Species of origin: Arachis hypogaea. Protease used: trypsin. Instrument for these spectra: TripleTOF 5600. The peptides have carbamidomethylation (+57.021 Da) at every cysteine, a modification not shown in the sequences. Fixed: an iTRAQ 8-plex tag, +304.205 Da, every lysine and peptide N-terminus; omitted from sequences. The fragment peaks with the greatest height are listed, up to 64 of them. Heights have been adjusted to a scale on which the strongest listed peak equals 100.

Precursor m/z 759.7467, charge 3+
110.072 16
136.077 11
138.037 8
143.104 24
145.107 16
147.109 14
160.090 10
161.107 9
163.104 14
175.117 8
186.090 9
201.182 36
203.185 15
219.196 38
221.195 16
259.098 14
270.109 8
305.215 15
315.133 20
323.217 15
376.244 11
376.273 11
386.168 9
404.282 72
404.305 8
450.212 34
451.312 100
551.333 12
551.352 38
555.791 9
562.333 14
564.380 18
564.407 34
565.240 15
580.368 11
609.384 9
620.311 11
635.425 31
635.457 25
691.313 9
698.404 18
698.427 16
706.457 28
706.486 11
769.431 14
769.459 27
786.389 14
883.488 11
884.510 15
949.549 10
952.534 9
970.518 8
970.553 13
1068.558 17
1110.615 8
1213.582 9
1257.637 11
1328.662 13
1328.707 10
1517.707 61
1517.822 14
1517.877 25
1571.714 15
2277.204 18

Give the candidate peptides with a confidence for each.
VFFANSGTEANEAAIK
Confidence: 99%

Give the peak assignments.
y1: 451.31
b1: 404.28
b2: 551.35
y2: 564.41
b4: 769.46
b3: 698.43
tag ion: 305.22
b10: 1328.66
b5: 883.49
y4: 706.49
b9: 1257.64
y6: 949.55
internal ANEA: 386.17
b6-H2O: 952.53
b6: 970.52

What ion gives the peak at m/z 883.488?
The ion at m/z 883.488 is b5, corresponding to the first 5 residues (VFFAN), charge 1+.